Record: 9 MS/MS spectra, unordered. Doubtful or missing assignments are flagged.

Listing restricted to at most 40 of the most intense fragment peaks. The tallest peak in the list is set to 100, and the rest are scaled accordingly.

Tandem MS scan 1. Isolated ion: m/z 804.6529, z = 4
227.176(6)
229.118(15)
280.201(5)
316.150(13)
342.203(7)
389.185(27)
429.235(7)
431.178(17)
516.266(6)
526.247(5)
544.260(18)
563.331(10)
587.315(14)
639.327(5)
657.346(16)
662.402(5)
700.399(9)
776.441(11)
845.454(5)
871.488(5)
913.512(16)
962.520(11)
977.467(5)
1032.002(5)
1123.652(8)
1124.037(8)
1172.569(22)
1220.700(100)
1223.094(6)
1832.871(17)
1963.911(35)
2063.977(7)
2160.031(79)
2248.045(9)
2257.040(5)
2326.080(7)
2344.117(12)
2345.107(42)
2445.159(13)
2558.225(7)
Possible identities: {"DLSDIIITPSPVMFQEDHDVWNVQLFR via the M+1 peak": 0.99}
PTMs: none | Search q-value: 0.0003 | Observed mass: 3214.582 Da (M+1 peak)
Annotated peaks: 2160.031: y17 | 2345.107: y19 M+1 | 1963.911: y15 | 1172.569: y19++ | 544.260: b5 | 431.178: b4 | 1832.871: y14 | 657.346: b6 | 229.118: b2 | 316.150: b3 | 2445.159: y20 | 2344.117: y19 | 962.520: y7 | 776.441: y6 | 563.331: y4 | 1124.037: y18++ | 342.203: internal DII | 429.235: internal LSDI | 1223.094: y20++ | 516.266: a5 | 227.176: internal II | 526.247: b5-H2O | 1032.002: y16++ | 662.402: y5

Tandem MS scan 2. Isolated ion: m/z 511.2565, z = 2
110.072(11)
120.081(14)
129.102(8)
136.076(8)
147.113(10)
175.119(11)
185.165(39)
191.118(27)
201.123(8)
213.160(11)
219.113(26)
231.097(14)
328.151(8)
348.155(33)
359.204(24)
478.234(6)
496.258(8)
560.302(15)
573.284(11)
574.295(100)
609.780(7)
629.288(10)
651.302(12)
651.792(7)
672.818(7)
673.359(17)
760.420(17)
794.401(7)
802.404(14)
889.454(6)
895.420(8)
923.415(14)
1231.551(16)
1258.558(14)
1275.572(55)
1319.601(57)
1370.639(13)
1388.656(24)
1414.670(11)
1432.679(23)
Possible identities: {"AFEVPSASGR via the M+1 peak": 0.75}
Observed mass: 1020.498 Da (M+1 peak)
Annotated peaks: 574.295: y6 | 348.155: b3 | 191.118: a2 | 219.113: b2 | 673.359: y7 | 120.081: F immonium | 802.404: y8 | 175.119: y1

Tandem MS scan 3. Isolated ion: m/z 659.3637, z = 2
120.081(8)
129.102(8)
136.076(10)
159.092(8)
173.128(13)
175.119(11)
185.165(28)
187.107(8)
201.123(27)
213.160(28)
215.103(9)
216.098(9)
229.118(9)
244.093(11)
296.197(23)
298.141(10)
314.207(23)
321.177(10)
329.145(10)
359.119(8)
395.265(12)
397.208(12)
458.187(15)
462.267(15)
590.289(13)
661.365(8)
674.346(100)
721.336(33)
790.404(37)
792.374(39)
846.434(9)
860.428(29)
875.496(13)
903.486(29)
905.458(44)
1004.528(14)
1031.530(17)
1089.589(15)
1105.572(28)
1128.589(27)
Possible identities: {"VLTVLAGEDVSSK": 0.99}
PTMs: none | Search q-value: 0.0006 | Observed mass: 1316.713 Da
Annotated peaks: 905.458: y9 | 792.374: y8 | 721.336: y7 | 1105.572: y11 | 213.160: b2 | 185.165: a2 | 314.207: b3 | 296.197: b3-H2O | 1004.528: y10 | 395.265: b4-H2O | 321.177: y3 | 129.102: y1-H2O

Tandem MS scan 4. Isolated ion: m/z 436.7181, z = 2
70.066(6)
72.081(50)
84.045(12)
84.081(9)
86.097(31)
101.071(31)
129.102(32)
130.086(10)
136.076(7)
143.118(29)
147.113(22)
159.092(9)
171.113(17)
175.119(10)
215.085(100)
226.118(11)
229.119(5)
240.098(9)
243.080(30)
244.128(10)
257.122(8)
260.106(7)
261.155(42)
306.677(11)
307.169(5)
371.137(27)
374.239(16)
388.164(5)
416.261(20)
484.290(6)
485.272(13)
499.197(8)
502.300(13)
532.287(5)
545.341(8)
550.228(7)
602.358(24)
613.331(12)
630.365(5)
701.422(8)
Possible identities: {"C[Pyro-carbamidomethyl]VQQINK": 0.75}
Observed mass: 871.422 Da
Annotated peaks: 215.085: a2 | 72.081: V immonium | 261.155: y2 | 129.102: y1-H2O | 101.071: Q immonium | 86.097: L/I immonium | 243.080: b2 | 371.137: b3 | 147.113: y1 | 374.239: y3 | 502.300: y4 | 485.272: y4-NH3 | 613.331: y5-NH3 | 84.045: Q-NH3 immonium | 244.128: y2-NH3 | 130.086: y1-NH3 | 84.081: K-NH3 immonium | 499.197: b4 | 257.122: internal QQ | 484.290: y4-H2O | 307.169: y5-NH3++

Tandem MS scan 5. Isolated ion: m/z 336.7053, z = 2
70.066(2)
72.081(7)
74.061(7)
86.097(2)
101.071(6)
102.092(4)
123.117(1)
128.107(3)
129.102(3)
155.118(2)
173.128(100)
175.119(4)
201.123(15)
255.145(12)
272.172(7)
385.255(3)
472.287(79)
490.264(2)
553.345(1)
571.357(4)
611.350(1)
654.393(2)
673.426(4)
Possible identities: unidentified
Observed mass: 671.396 Da

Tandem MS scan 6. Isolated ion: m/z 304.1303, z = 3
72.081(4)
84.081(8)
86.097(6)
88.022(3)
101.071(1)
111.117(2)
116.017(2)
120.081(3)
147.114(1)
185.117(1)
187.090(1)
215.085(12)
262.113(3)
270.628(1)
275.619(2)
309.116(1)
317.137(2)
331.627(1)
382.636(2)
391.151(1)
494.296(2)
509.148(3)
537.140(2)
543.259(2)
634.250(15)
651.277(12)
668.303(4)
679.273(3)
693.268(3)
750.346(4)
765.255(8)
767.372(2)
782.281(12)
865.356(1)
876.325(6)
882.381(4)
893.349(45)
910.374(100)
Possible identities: no peptide assigned
Observed mass: 909.369 Da

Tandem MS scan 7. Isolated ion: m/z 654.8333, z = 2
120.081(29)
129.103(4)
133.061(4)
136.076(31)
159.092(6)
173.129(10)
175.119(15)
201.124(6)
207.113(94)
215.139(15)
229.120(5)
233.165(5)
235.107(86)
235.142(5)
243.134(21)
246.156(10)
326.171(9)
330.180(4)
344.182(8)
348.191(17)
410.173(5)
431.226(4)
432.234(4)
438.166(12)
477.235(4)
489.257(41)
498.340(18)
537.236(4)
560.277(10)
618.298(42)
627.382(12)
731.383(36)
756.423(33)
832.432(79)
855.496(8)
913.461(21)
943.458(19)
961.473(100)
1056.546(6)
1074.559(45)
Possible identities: {"SFIETLEGWAR": 0.99}
PTMs: none | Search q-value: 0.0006 | Observed mass: 1307.652 Da
Annotated peaks: 961.473: y8 | 207.113: a2 | 235.107: b2 | 832.432: y7 | 1074.559: y9 | 618.298: y5 | 489.257: y4 | 731.383: y6 | 120.081: F immonium | 243.134: internal IE | 943.458: y8-H2O | 348.191: b3 | 175.119: y1 | 215.139: internal TL | 560.277: b5-H2O | 246.156: y2 | 326.171: internal IET-H2O | 344.182: internal IET | 1056.546: y9-H2O | 159.092: W immonium | 432.234: y3 | 477.235: b4 | 330.180: b3-H2O

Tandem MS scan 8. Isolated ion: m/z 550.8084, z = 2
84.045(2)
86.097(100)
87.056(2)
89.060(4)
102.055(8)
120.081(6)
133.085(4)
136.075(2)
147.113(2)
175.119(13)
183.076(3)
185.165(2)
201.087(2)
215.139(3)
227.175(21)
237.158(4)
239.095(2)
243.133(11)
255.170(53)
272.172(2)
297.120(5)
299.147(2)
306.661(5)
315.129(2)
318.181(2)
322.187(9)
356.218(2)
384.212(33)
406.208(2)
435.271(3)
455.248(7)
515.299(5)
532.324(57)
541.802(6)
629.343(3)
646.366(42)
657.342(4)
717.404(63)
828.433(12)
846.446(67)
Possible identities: {"[Formyl]-LIEANPLFR": 0.85}
PTMs: formylation on the N-terminus | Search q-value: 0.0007 | Observed mass: 1099.602 Da
Annotated peaks: 86.097: L/I immonium | 846.446: y7 | 717.404: y6 | 532.324: y4 | 255.170: b2 | 646.366: y5 | 384.212: b3 | 227.175: a2 | 175.119: y1 | 828.433: y7-H2O | 243.133: internal IE | 322.187: y2 | 102.055: E immonium | 455.248: b4 | 120.081: F immonium | 541.802: precursor-H2O++ | 515.299: y4-NH3 | 297.120: internal EAN-H2O | 237.158: b2-H2O | 183.076: internal EA-H2O | 435.271: y3 | 629.343: y5-NH3 | 215.139: internal IE-CO | 84.045: E-H2O immonium | 315.129: internal EAN | 201.087: internal EA | 356.218: a3 | 87.056: N immonium

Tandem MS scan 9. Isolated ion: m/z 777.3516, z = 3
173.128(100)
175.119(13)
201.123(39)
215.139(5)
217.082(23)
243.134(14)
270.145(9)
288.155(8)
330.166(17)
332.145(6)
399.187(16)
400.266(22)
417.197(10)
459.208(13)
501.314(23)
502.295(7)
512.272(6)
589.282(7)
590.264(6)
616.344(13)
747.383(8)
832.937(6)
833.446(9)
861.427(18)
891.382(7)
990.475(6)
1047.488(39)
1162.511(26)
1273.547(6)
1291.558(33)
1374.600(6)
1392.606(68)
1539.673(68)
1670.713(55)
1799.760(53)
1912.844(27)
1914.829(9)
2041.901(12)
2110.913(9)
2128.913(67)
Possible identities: {"SLSELEMFTEDGENMDTPKR via the M+1 peak": 0.99}
PTMs: none | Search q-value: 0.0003 | Observed mass: 2329.033 Da (M+1 peak)
Annotated peaks: 173.128: a2 | 1392.606: y12 | 1539.673: y13 | 2128.913: y18 | 1670.713: y14 | 1799.760: y15 | 201.123: b2 | 1047.488: y9 | 1291.558: y11 | 1912.844: y16 | 1162.511: y10 | 501.314: y4 | 217.082: internal SE | 400.266: y3 | 861.427: y7 | 330.166: internal LSE | 399.187: b4-H2O | 243.134: internal EL | 459.208: internal SELE | 616.344: y5 | 175.119: y1 | 2041.901: y17 | 417.197: b4 | 270.145: b3-H2O | 2110.913: y18-H2O | 288.155: b3 | 747.383: y6 | 891.382: y15-H2O++ | 990.475: y8 | 1374.600: y12-H2O | 1273.547: y11-H2O | 512.272: b5-H2O | 215.139: internal EL-CO

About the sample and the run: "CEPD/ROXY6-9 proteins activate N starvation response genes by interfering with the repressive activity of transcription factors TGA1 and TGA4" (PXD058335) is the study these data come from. Taxon: Arabidopsis thaliana. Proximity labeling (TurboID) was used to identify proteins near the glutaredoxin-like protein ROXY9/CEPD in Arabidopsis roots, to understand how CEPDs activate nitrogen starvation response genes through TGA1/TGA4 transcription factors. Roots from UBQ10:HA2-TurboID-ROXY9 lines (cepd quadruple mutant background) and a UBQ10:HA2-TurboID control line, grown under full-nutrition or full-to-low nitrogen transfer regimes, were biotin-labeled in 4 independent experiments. Proteins were subjected to digestion with trypsin. The measurements were made on Q Exactive HF. Fragment m/z values are singly charged equivalents where a charge could be assigned, and as recorded otherwise.